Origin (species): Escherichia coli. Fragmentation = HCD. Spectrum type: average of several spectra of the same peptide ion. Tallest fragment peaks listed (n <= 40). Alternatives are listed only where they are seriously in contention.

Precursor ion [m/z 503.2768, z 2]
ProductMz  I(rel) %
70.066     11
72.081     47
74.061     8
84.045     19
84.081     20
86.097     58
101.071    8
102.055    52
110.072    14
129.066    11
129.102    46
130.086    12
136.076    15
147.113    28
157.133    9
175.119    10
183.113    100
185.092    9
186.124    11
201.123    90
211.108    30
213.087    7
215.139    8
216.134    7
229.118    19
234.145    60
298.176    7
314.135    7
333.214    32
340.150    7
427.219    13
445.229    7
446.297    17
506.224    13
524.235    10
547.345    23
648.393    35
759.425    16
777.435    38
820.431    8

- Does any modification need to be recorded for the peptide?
  No, none to report.

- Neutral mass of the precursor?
  In daltons, 1004.539, from (m/z − 1.00728) × 2.

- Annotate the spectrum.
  [(147.113, "y1 +K"), (234.145, "y2 +S"), (333.214, "y3 +V"), (446.297, "y4 +L"), (547.345, "y5 +T"), (648.393, "y6 +T"), (777.435, "y7 +E"), (229.118, "b2 +EV"), (129.102, "y1-H2O"), (130.086, "y1-NH3"), (216.134, "y2-H2O"), (215.139, "y4-NH3(2+)"), (759.425, "y7-H2O"), (211.108, "b2-H2O"), (340.150, "b3-H2O"), (102.055, "a1"), (201.123, "a2"), (445.229, "internal ETTL"), (72.081, "immonium V"), (74.061, "immonium T"), (84.045, "immonium E-H2O"), (84.081, "immonium K-NH3"), (86.097, "immonium L/I")]

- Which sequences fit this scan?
  1. EVETTLVSK (very high)

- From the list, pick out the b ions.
  b2.

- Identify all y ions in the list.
  y1, y2, y3, y4, y5, y6 and y7.

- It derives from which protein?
  L-aspartate oxidase (nadB, P10902), residues 139 to 147.

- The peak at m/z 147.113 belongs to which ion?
  Assignment for m/z 147.113: y1, i.e. the last residue (K), charge 1+.